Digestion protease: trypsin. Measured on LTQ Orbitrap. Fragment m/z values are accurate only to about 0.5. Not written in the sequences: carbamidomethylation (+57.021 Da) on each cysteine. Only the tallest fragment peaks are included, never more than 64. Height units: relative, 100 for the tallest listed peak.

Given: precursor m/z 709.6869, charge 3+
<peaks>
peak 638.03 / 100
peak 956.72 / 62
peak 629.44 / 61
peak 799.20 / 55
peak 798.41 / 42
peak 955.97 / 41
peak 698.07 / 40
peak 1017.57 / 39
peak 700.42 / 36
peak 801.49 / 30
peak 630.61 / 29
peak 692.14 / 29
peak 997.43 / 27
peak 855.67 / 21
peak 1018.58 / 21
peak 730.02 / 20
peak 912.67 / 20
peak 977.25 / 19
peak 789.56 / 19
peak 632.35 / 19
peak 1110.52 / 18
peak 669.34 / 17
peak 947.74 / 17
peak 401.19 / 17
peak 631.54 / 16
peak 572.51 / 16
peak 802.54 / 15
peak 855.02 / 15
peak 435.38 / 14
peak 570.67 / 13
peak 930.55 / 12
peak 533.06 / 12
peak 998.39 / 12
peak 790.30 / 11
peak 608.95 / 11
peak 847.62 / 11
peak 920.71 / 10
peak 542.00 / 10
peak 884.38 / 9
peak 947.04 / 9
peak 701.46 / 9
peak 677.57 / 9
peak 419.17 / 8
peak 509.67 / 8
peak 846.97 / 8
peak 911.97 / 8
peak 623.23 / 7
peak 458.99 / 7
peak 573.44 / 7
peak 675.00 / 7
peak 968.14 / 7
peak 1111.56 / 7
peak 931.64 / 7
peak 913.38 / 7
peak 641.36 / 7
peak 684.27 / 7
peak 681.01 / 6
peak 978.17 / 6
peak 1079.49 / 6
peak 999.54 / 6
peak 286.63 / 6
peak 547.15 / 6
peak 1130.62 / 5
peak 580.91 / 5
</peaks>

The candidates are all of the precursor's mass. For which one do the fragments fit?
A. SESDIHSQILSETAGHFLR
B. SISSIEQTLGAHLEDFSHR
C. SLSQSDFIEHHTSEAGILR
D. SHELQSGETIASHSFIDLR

A - SESDIHSQILSETAGHFLR. Matched b and y ions by option: 24 for A, 7 for B, 6 for C and 4 for D.

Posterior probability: 99%
Peak assignments: 286.63 is y4^2+, 401.19 is b4-18, 419.17 is b4, 435.38 is y3, 509.67 is y9^2+, 570.67 is y15^3+, 572.51 is y4, 573.44 is y4 isotope, 608.95 is y16^3+, 629.44 is y5, 630.61 is y5 isotope, 638.03 is y17^3+, 641.36 is a6, 669.34 is b6, 677.57 is y12-18^2+, 700.42 is y6, 701.46 is y6 isotope, 730.02 is y13^2+, 789.56 is y14-18^2+, 798.41 is y14^2+, 801.49 is y7, 802.54 is y7 isotope, 846.97 is b16^2+, 855.02 is y15^2+, 884.38 is b8, 912.67 is y16^2+, 920.71 is b17^2+, 930.55 is y8, 931.64 is y8 isotope, 947.04 is y17-18^2+, 955.97 is y17^2+, 968.14 is b18-18^2+, 977.25 is b18^2+, 997.43 is b9, 998.39 is b9 isotope, 1017.57 is y9, 1018.58 is y9 isotope, 1110.52 is b10, 1111.56 is b10 isotope, 1130.62 is y10